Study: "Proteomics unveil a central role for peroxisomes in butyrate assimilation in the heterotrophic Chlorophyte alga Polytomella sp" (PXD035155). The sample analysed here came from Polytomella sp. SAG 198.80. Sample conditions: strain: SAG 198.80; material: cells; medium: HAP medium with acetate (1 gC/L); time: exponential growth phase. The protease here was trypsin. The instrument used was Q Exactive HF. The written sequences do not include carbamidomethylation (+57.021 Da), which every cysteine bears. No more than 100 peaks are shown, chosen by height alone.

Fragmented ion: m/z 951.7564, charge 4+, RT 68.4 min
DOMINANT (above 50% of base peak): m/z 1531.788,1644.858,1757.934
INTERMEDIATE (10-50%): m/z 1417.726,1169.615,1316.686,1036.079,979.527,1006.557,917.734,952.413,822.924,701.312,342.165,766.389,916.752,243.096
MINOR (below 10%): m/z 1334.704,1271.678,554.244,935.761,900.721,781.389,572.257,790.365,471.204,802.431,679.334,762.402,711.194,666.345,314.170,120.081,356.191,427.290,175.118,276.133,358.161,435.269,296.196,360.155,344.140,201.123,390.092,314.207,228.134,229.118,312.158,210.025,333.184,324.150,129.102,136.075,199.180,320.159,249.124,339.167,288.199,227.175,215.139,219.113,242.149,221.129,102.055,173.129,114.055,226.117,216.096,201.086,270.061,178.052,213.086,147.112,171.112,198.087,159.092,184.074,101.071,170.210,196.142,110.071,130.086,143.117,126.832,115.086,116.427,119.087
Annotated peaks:
ion	m/z
y1	175.118
y2	288.199
y3	435.269
y8	1006.557
y9	1169.615
y10	1316.686
y11	1417.726
y12	1531.788
y12++	766.389
y13	1644.858
y13++	822.924
y14	1757.934
y16++	979.527
y17++	1036.079
y22++	1334.704
b1	114.055
b2	243.096
b3	342.165
b4	471.204
b5	572.257
b7	790.365
b3-H2O	324.150
b5-H2O	554.244
b6-H2O	701.312
a3	314.170
int(NT-H2O)	198.087
int(LL-CO)	199.180
int(AE)	201.086
int(LS)	201.123
int(NT)	216.096
int(FA)	219.113
int(LL)	227.175
int(IN)	228.134
int(EV)	229.118
int(QL)	242.149
int(FQ)	276.133
int(LLS-H2O)	296.196
int(LLS)	314.207
int(TFA)	320.159
int(INQ)	356.191
int(LLSL)	427.290
immonium Q	101.071
immonium E	102.055
immonium F	120.081
immonium Y	136.075
Proposed peptides:
  (ac)-AEVETFAFQAEINQLLSLIINTFYSNKEIFLR (99%)
Modifications: acetylation on the N-terminus
Calculated mass: 3802.9822 Da
Precursor error: +3.8 ppm
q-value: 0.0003
Precursor neutral mass: 3802.996 Da